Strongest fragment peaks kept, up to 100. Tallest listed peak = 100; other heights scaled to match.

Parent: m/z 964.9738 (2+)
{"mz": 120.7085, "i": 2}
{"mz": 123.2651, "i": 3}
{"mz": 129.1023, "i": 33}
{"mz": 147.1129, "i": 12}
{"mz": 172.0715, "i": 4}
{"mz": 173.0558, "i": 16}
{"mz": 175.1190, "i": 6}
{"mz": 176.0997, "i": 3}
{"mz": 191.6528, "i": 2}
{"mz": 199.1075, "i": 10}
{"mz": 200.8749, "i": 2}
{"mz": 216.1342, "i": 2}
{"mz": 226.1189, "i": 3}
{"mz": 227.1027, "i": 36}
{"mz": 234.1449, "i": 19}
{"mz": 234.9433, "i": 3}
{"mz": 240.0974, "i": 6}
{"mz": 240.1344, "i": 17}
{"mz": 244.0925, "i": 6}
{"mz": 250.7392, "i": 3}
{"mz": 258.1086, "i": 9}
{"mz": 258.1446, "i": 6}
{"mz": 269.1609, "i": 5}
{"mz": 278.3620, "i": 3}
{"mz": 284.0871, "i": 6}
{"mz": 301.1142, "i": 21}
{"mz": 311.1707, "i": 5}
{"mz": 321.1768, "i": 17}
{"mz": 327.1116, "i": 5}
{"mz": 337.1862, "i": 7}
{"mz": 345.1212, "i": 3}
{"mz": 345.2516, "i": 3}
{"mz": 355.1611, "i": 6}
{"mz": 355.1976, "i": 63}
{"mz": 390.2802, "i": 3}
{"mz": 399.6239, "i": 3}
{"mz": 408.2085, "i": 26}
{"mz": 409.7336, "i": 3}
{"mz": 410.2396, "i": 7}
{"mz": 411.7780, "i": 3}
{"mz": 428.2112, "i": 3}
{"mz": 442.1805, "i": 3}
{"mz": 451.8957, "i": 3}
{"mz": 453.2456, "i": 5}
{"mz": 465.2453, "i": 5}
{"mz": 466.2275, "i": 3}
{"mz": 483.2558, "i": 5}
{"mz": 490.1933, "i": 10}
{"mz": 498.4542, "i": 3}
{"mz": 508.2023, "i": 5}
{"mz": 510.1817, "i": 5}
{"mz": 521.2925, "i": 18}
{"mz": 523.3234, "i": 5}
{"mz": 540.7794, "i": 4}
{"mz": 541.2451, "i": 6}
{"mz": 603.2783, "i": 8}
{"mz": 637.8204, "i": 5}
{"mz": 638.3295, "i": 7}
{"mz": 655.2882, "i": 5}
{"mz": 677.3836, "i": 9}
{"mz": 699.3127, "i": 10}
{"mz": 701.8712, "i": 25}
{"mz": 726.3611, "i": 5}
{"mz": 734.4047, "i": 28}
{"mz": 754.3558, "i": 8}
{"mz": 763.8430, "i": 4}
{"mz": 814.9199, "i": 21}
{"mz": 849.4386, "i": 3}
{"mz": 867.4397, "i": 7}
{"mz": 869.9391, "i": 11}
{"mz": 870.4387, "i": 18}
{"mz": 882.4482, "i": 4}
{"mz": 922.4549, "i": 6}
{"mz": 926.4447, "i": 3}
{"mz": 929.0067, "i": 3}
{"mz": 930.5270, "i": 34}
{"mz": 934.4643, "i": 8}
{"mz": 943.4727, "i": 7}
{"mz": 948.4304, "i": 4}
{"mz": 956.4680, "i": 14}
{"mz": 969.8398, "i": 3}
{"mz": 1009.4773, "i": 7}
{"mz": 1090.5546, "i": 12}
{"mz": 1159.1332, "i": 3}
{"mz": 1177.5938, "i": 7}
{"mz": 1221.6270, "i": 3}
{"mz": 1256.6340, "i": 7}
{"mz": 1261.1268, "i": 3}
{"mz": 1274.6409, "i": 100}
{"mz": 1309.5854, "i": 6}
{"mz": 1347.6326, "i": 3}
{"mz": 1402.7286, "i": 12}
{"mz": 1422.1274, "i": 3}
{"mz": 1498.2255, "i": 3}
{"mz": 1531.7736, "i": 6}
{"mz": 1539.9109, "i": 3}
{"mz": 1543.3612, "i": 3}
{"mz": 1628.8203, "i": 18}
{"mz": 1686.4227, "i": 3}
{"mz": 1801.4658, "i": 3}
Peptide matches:
1. [Carbamyl]-EQPEKPSC[Carbamidomethyl]PVGGVLSSSK - 99%
Elemental formula: C80H133N23O30S
Share of listed intensity explained: 75%
Source protein: G protein-regulated inducer of neurite outgrowth 3 (GPRIN3, Q6ZVF9)
Position in protein: 165-182
Species: Homo sapiens
Precursor neutral mass: 1927.933 Da
Residues the ladder does not order: P9-V10
What each peak is:
147.11: y1
234.14: y2
321.18: y3
408.21: y4
521.29: y5
677.38: y7
734.40: y8
930.53: y10
1090.55: y11
1177.59: y12
1274.64: y13
637.82: y13(2+)
1402.73: y14
701.87: y14(2+)
1531.77: y15
1628.82: y16
814.92: y16(2+)
173.06: b1
301.11: b2
1309.59: b12
129.10: y1-H2O
216.13: y2-H2O
1256.63: y13-H2O
869.94: y17-H2O(2+)
870.44: y17-NH3(2+)
284.09: b2-NH3
510.18: b4-NH3
956.47: parent-NH3(2+)
199.11: internal PE-CO
226.12: internal QP
227.10: internal PE
240.13: internal EK-H2O
258.14: internal EK
311.17: internal PVGG
327.11: internal PSC[Carbamidomethyl]-H2O
337.19: internal PEK-H2O
345.12: internal PSC[Carbamidomethyl]
355.16: internal QPE
355.20: internal PEK
410.24: internal PVGGV
483.26: internal QPEK
523.32: internal PVGGVL
541.25: internal PSC[Carbamidomethyl]PV
699.31: internal PEKPSC[Carbamidomethyl]

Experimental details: The sample was sourced from Homo sapiens. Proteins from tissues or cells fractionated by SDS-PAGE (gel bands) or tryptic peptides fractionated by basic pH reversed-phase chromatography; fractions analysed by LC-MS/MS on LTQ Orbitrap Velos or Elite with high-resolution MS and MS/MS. Sample details: clinical group: histologically normal; time: adult; material: CD4+ T cells; extract: basic reversed-phase peptide fractionation; method: basic reversed-phase fractionation, LTQ Orbitrap Elite; fraction: 15. The digestion used trypsin. Fragmentation = HCD.